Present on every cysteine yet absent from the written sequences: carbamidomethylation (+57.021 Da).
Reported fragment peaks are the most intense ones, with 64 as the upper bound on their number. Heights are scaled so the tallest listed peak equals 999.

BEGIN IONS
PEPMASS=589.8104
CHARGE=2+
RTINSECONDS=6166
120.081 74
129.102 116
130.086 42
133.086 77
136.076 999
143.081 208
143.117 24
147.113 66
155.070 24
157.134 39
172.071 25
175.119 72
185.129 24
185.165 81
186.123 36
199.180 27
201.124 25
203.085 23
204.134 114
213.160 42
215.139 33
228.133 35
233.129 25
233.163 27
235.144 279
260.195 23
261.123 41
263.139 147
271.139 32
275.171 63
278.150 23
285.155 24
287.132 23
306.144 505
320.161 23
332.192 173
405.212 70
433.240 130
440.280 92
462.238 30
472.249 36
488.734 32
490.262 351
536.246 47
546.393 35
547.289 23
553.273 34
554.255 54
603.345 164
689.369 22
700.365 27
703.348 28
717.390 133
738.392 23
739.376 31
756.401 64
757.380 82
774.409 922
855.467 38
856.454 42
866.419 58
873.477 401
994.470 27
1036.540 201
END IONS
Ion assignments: 129.102 is y1-H2O; 130.086 is y1-NH3; 136.076 is imm. Y; 143.081 is b1; 147.113 is y1; 172.071 is GN internal; 186.123 is y2-H2O; 204.134 is y2; 228.133 is NL internal; 235.144 is YV-CO internal; 263.139 is YV internal; 271.139 is VGN internal; 275.171 is y3; 278.150 is a2; 285.155 is GNL internal; 287.132 is GTGA internal; 306.144 is b2; 320.161 is YVG internal; 332.192 is y4; 405.212 is b3; 433.240 is y5; 462.238 is b4; 472.249 is y6-H2O; 490.262 is y6; 603.345 is y7; 700.365 is y8-NH3; 717.390 is y8; 756.401 is y9-H2O; 757.380 is y9-NH3; 774.409 is y9; 855.467 is y10-H2O; 856.454 is y10-NH3; 873.477 is y10; 1036.540 is y11
Candidate: [Carbamyl]-VYVGNLGTGAGK
Estimated confidence: 0.99
Lower-ranked matches: -
Modified residues: carbamylation on the N-terminus | Molecular formula: C51H83N15O17 | Matched intensity: 83% | Backbone bonds with an ion: 11 of 11 | Protein match: Serine/arginine-rich splicing factor 7 (SRSF7, Q16629) | Position in protein: 13-24 | Neutral mass: 1177.606 Da

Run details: Species: Homo sapiens. Digestion enzyme: trypsin. Fragmentation used: HCD.